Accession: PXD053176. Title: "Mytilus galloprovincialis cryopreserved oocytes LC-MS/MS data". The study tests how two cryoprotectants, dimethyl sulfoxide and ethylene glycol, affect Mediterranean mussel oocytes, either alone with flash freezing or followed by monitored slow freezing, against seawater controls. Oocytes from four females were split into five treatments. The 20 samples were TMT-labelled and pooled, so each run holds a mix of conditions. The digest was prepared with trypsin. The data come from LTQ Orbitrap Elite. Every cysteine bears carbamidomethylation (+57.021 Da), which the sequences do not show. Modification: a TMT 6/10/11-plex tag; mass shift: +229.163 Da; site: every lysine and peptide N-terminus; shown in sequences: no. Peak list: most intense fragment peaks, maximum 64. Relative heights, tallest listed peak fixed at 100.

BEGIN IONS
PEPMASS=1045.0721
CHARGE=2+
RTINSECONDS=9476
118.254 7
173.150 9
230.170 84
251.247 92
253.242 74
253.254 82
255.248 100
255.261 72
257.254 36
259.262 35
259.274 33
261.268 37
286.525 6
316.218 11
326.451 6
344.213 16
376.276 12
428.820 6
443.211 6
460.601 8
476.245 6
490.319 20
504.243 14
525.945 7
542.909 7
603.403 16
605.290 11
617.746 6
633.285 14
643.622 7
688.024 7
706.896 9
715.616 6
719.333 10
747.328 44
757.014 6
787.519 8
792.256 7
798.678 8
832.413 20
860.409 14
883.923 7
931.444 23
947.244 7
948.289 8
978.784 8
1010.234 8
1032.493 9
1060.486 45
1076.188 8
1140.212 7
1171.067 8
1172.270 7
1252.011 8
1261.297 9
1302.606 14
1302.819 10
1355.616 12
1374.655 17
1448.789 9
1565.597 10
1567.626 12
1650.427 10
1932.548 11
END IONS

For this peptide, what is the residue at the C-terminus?
K, that is, lysine.

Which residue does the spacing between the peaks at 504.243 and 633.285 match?
Spacing 129.042 -> glutamate (E), residue mass 129.043.

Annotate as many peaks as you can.
376.28 y1 +K, 490.32 y2 +N, 603.40 y3 +I, 787.52 y5 +AI, 344.21 b1 +N, 504.24 b2 +C, 633.29 b3 +E, 747.33 b4 +N, 860.41 b5 +I, 931.44 b6 +A, 1060.49 b7 +E, 1302.61 b9 +IE, 316.22 a1, 476.25 a2, 605.29 a3, 719.33 a4, 832.41 a5, 1032.49 a7, 443.21 AEIE internal, 230.17 tag ion

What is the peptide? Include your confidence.
NCENIAEIEAIINK - 0.99

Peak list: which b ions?
b1, b2, b3, b4, b5, b6, b7 and b9.

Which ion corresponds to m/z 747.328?
Ion b4 is the peak at m/z 747.328: the first 4 residues (NCEN), charge 1+.

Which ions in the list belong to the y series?
y1, y2, y3 and y5.